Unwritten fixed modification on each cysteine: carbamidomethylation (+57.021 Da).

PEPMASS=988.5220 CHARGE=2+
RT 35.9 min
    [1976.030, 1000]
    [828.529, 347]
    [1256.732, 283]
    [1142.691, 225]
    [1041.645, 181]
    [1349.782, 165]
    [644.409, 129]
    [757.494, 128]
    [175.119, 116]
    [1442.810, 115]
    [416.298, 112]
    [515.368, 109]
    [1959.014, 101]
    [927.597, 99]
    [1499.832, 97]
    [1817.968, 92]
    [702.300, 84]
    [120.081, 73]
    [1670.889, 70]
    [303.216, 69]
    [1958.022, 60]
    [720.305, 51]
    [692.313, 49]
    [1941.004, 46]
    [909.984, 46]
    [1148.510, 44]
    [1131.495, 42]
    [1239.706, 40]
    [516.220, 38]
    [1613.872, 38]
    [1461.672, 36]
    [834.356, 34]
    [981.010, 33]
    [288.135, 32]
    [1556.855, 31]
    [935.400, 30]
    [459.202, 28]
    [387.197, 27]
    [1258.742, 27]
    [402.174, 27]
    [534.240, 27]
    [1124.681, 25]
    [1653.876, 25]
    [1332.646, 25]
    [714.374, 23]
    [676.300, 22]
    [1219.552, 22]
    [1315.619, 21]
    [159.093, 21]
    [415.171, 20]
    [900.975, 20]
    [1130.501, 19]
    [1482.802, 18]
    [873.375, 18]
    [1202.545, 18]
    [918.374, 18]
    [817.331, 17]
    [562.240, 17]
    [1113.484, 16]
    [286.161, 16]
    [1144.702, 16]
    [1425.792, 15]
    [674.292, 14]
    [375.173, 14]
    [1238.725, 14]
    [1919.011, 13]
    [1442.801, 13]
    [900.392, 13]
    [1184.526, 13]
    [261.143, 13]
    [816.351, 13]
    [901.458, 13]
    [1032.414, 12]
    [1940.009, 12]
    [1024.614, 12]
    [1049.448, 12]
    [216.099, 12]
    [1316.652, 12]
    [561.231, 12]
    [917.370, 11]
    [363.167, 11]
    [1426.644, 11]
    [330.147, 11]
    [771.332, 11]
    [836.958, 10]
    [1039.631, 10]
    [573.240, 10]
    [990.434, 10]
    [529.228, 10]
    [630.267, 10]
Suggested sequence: GTFGGGGWNTNVALEVLKR (near certain, 99%)
Chemical formula: C88H138N26O26; Calculated monoisotopic mass: 1975.0276 Da; Error: +1.0 ppm; Cleavages seen: 18 of 18; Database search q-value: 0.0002; Taxon: Cucumis melo; Observed mass: 1975.029 Da; Stretches of unproven order: none
Fragment annotation:
* 120.081 = imm F
* 159.093 = imm W
* 175.119 = y1
* 216.099 = int(NT)
* 288.135 = b3-H2O
* 303.216 = y2
* 363.167 = b4
* 402.174 = b5-H2O
* 415.171 = int(GGWN)
* 416.298 = y3
* 459.202 = b6-H2O
* 515.368 = y4
* 516.220 = b7-H2O
* 644.409 = y5
* 692.313 = a8
* 702.300 = b8-H2O
* 720.305 = b8
* 757.494 = y6
* 816.351 = b9-H2O
* 817.331 = b9-NH3
* 828.529 = y7
* 834.356 = b9
* 900.975 = y17-NH3^2
* 901.458 = b18^2
* 918.374 = b10-NH3
* 927.597 = y8
* 935.400 = b10
* 1024.614 = y9-NH3
* 1032.414 = b11-NH3
* 1041.645 = y9
* 1049.448 = b11
* 1124.681 = y10-H2O
* 1130.501 = b12-H2O
* 1131.495 = b12-NH3
* 1142.691 = y10
* 1148.510 = b12
* 1219.552 = b13
* 1238.725 = y11-H2O
* 1239.706 = y11-NH3
* 1256.732 = y11
* 1315.619 = b14-NH3
* 1332.646 = b14
* 1425.792 = y12-NH3
* 1442.810 = y12
* 1461.672 = b15
* 1482.802 = y13-NH3
* 1499.832 = y13
* 1556.855 = y14
* 1613.872 = y15
* 1653.876 = y16-NH3
* 1670.889 = y16
* 1817.968 = y17
* 1919.011 = y18
* 1976.030 = p

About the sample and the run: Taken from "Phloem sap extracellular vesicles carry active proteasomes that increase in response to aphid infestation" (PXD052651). In terms of species, the sample is from Cucumis melo var. momordica. The study characterises the proteome of extracellular vesicles isolated from melon phloem sap and asks how it changes in response to aphid infestation. Vesicle samples from aphid-infested and non-infested plants were analysed; each run holds two pooled samples, with two runs per condition. Conditions of this sample: material: phloem sap extracellular vesicles. The protein sample was treated with trypsin for digestion. Acquisition instrument: TripleTOF 5600.